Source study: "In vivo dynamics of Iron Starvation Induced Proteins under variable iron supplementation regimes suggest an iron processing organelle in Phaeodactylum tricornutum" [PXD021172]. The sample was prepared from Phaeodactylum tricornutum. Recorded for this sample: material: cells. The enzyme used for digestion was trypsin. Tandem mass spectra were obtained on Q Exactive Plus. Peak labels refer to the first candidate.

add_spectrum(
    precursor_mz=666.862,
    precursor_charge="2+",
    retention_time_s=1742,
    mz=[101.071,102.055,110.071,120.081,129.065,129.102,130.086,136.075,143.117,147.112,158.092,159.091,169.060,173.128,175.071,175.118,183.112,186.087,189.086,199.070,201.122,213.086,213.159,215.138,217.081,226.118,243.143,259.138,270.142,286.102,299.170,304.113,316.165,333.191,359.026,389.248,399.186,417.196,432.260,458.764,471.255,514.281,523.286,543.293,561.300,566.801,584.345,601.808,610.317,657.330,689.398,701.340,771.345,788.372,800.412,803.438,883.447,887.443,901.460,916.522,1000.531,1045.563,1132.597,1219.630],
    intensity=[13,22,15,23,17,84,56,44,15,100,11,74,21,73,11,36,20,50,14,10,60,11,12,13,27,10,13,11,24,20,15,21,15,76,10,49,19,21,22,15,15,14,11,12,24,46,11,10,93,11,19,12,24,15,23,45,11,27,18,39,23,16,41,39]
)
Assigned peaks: 147.112: y1, 333.191: y2, 432.260: y3, 561.300: y4, 689.398: y5, 803.438: y6, 916.522: y7, 458.764: y7²⁺, 1045.563: y8, 523.286: y8²⁺, 1132.597: y9, 566.801: y9²⁺, 1219.630: y10, 610.317: y10²⁺, 201.122: b2, 417.196: b4, 901.460: b8, 1000.531: b9, 129.102: y1-H2O, 130.086: y1-NH3, 316.165: y2-NH3, 543.293: y4-H2O, 514.281: y8-H2O²⁺, 601.808: y10-NH3²⁺, 183.112: b2-H2O, 270.142: b3-H2O, 399.186: b4-H2O, 883.447: b8-H2O, 173.128: a2, 175.071: internal SS, 189.086: internal SE-CO, 199.070: internal SE-H2O, 217.081: internal SE, 243.143: internal NK, 286.102: internal SSE-H2O, 304.113: internal SSE, 471.255: internal NKEV, 102.055: imm(E), 159.091: imm(W)
Assignment: ISSELNKEVWK (0.99)
Molecular formula: C60H97N15O19; Calculated mass: 1331.7085 Da; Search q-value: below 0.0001; From protein: 60S ribosomal protein L31 (PTTT1_LOCUS38101, A0A8J9TTG2); Organism: Phaeodactylum tricornutum; Measured neutral mass: 1331.709 Da; Stretches of unproven order: none